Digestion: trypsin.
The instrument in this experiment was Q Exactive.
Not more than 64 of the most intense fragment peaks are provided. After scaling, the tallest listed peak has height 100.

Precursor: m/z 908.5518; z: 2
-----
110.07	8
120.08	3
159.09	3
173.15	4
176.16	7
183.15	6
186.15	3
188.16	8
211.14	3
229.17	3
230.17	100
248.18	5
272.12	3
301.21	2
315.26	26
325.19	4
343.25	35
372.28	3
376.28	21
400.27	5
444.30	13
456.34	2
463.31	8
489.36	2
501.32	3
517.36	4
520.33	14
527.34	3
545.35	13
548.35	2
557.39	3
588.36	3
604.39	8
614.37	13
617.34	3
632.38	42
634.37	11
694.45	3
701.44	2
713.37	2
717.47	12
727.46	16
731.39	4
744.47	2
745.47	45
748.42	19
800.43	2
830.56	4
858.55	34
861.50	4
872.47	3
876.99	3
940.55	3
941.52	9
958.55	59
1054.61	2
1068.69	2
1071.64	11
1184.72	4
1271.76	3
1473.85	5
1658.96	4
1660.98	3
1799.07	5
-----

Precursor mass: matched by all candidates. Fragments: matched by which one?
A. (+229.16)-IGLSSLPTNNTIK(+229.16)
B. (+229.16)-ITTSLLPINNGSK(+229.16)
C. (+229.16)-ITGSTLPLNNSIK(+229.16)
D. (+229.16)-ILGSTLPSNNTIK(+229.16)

The answer is (+229.16)-ITTSLLPINNGSK(+229.16), option B. In terms of matched b and y ions, the counts are 5 for A, 18 for B, 7 for C and 6 for D.

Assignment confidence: 0.99
Fragment assignments: [(183.15, "int. LP-CO"), (211.14, "int. LP"), (230.17, "tag ion"), (315.26, "a1"), (325.19, "int. PIN"), (343.25, "b1"), (376.28, "y1"), (444.30, "b2"), (463.31, "y2"), (517.36, "a3"), (520.33, "y3"), (527.34, "b3-H2O"), (545.35, "b3"), (604.39, "a4"), (614.37, "b4-H2O"), (617.34, "y4-NH3"), (632.38, "b4"), (634.37, "y4"), (717.47, "a5"), (727.46, "b5-H2O"), (731.39, "y5-NH3"), (745.47, "b5"), (748.42, "y5"), (830.56, "a6"), (858.55, "b6"), (861.50, "y6"), (940.55, "y7-H2O"), (941.52, "y7-NH3"), (958.55, "y7"), (1054.61, "y8-NH3"), (1068.69, "b8"), (1071.64, "y8"), (1184.72, "y9"), (1271.76, "y10"), (1473.85, "y12")]